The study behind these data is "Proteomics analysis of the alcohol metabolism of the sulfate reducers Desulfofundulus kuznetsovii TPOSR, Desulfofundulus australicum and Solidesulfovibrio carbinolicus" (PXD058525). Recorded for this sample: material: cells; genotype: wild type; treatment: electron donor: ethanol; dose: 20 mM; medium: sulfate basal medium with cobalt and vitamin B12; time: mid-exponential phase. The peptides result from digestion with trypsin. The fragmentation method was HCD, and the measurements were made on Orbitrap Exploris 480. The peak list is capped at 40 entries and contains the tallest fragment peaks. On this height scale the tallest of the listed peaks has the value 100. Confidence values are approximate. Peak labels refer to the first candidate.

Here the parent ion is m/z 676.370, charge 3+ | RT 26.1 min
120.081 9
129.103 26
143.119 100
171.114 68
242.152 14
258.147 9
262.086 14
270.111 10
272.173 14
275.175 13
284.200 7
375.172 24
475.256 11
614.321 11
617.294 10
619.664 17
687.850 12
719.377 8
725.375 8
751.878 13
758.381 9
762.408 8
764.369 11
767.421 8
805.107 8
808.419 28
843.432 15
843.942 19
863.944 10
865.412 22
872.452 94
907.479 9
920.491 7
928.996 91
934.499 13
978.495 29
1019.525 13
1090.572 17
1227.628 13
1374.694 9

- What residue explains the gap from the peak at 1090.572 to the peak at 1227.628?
  Observed difference: 137.056. Matching residue: histidine (H). Residue mass: 137.059.

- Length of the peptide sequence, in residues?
  It has 19 residues.

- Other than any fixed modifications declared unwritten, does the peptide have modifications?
  None to report.

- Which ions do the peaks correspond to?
  275.175 = y2 +QK, 475.256 = y4 +AE, 719.377 = y6 +ML, 1019.525 = y9 +GKD, 1090.572 = y10 +A, 1227.628 = y11 +H, 614.321 = y11(2+), 1374.694 = y12 +F, 687.850 = y12(2+), 751.878 = y13(2+) +Q, 808.419 = y14(2+) +L, 843.942 = y15(2+) +A, 872.452 = y16(2+) +G, 928.996 = y17(2+) +L, 619.664 = y17(3+), 171.114 = b2 +AV, 284.200 = b3 +L, 129.103 = y1-H2O, 258.147 = y2-NH3, 863.944 = y16-NH3(2+), 143.119 = a2, 242.152 = int. LQ, 375.172 = int. KDM, 120.081 = Imm-F

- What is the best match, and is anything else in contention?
  AVLGALQFHAGKDMLAEQK, 99%